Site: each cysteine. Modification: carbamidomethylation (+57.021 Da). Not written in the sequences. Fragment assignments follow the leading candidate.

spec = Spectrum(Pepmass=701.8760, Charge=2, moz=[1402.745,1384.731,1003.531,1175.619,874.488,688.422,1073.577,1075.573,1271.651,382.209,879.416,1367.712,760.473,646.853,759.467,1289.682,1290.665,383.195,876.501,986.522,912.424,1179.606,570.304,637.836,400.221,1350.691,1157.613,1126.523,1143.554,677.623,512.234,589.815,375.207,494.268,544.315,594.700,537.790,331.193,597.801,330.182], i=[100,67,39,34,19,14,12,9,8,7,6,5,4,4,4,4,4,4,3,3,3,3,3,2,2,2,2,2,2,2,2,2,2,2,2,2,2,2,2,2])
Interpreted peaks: [(688.422, "y5"), (759.467, "y6 +A"), (874.488, "y7 +D"), (1003.531, "y8 +E"), (537.790, "y9²⁺ +A"), (1175.619, "y10 +T"), (1289.682, "y11 +N"), (400.221, "b4"), (1143.554, "b10"), (986.522, "y8-NH3"), (1157.613, "y10-H2O"), (1271.651, "y11-H2O"), (382.209, "b4-H2O"), (383.195, "b4-NH3"), (512.234, "b5-NH3"), (912.424, "b8-NH3"), (1126.523, "b10-NH3"), (1402.745, "prec")]
Best candidate: LNTAEDAK[hydroxyisobutyryl]DVIK (90%)
PTMs: hydroxyisobutyrylation on K8
Precursor mass error: +1.7 ppm
Matched intensity: 64%
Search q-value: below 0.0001
Protein match: Ran GTPase-activating protein 1 (Rangap1, P46061)
Neutral mass: 1401.737 Da
Order not shown by the fragments: K8-V10, I11-K12

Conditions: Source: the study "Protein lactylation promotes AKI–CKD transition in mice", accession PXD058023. The sample was obtained from Mus musculus. Experimental condition: material: kidney. Protease: trypsin. Instrument used: timsTOF Pro. Charge deconvolution was applied to those fragments whose charge was readable.